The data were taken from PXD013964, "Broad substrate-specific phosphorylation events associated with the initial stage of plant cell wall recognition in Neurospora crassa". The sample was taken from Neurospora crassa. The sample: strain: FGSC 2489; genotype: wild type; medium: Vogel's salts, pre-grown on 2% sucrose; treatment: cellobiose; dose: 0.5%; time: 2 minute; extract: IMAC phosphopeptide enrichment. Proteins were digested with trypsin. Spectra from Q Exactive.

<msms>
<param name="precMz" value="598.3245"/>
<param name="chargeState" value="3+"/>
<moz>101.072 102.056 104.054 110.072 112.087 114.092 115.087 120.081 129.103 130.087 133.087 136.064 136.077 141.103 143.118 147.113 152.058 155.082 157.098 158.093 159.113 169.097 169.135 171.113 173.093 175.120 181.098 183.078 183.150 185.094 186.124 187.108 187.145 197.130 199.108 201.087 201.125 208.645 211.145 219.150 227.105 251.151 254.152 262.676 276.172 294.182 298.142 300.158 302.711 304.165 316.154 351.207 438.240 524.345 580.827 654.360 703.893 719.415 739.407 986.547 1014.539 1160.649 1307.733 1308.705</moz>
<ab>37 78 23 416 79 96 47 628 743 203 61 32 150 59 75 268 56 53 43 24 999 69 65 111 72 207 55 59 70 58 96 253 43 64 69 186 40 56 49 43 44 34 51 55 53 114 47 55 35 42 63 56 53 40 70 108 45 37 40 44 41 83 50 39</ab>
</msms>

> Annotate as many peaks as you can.
147.113 (y1 +K), 294.182 (y2 +F), 351.207 (y3 +G), 438.240 (y4 +S), 719.415 (y7 +PIA), 1160.649 (y11), 580.827 (y11++), 1307.733 (y12 +F), 654.360 (y12++), 703.893 (y13++ +V), 739.407 (y14++ +A), 187.108 (b2 +SV), 316.154 (b3 +E), 129.103 (y1-H2O), 130.087 (y1-NH3), 276.172 (y2-H2O), 986.547 (y9-H2O), 169.097 (b2-H2O), 298.142 (b3-H2O), 159.113 (a2), 143.118 (AV-CO internal), 157.098 (GV internal), 171.113 (AV internal), 173.093 (EA-CO internal), 183.078 (EA-H2O internal), 183.150 (PI-CO internal), 201.087 (EA internal), 211.145 (PI internal), 300.158 (VEA internal), 304.165 (VFG internal), 102.056 (imm E), 112.087 (imm R-NH3), 120.081 (imm F)

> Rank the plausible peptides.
{"SVEAVFGVERPIASGFK": "99%"}